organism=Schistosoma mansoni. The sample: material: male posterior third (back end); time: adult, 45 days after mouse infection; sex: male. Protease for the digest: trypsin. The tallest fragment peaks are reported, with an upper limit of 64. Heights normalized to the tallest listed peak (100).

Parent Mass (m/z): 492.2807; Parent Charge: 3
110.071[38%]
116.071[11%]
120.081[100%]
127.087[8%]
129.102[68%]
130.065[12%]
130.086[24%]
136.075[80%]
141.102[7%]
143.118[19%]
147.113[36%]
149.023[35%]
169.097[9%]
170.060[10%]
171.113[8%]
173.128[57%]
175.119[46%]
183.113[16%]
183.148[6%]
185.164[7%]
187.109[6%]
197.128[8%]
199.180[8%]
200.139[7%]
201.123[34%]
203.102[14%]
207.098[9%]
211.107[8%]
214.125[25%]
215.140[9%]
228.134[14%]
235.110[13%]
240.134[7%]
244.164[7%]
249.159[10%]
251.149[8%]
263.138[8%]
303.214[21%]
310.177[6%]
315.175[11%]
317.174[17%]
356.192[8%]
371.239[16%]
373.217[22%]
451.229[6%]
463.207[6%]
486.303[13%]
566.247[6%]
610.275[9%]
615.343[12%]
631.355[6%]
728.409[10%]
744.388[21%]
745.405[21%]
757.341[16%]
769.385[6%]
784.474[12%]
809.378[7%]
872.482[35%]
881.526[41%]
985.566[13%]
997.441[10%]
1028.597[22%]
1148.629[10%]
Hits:
- LNVYLKEELPTR | 99%
PTMs: none | Molecular formula: C67H111N17O20 | Share of listed intensity explained: 25% | Cleavages seen: 9 of 11 | Order not fixed by the main ion series: L1-N2, P10-T11
What each peak is: [(175.119, "y1 +R"), (373.217, "y3 +PT"), (486.303, "y4 +L"), (615.343, "y5 +E"), (744.388, "y6 +E"), (872.482, "y7 +K"), (985.566, "y8 +L"), (1148.629, "y9 +Y"), (228.134, "b2 +LN"), (356.192, "y3-NH3"), (211.107, "b2-NH3"), (310.177, "b3-NH3"), (200.139, "a2"), (136.075, "Imm-Y")]